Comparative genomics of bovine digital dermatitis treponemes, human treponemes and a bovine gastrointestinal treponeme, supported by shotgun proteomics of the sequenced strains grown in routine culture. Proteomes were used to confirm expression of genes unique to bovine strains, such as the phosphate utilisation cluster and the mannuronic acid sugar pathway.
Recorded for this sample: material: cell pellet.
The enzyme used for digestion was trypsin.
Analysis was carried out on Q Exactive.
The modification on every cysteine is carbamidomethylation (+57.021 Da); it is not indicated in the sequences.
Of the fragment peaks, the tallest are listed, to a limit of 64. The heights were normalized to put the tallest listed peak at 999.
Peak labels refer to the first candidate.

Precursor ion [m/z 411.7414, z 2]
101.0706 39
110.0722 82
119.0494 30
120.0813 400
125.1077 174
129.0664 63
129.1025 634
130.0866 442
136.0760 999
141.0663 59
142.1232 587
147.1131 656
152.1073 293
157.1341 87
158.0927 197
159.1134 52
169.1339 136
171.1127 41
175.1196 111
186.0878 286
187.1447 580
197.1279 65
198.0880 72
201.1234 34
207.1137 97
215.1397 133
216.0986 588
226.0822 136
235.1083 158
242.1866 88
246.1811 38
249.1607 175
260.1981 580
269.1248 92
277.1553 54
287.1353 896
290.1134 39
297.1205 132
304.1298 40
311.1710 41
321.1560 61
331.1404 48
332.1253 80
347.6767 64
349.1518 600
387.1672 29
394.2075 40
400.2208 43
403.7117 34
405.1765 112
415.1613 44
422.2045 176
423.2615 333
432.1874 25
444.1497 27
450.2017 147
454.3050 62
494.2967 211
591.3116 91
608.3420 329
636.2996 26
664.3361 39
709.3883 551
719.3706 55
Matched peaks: 147.11 (y1), 260.20 (y2), 423.26 (y3), 494.30 (y4), 608.34 (y5), 709.39 (y6), 215.14 (b2), 400.22 (b4), 129.10 (y1-H2O), 130.09 (y1-NH3), 242.19 (y2-H2O), 591.31 (y5-NH3), 197.13 (b2-H2O), 311.17 (b3-H2O), 187.14 (a2), 158.09 (int. NA-CO), 186.09 (int. NA), 198.09 (int. TN-H2O), 207.11 (int. AY-CO), 216.10 (int. TN), 235.11 (int. AY), 249.16 (int. YL-CO), 269.12 (int. TNA-H2O), 277.16 (int. YL), 287.14 (int. TNA), 349.15 (int. NAY), 450.20 (int. TNAY), 136.08 (imm Y)
Proposed peptide: LTNAYLK
Estimated probability: 99%
Other contenders: nothing close
Chemical formula: C38H63N9O11; Monoisotopic mass: 821.4647 Da; Precursor error: +4.3 ppm; Intensity explained: 72%; Bond coverage: 6 of 6; Neutral mass: 821.468 Da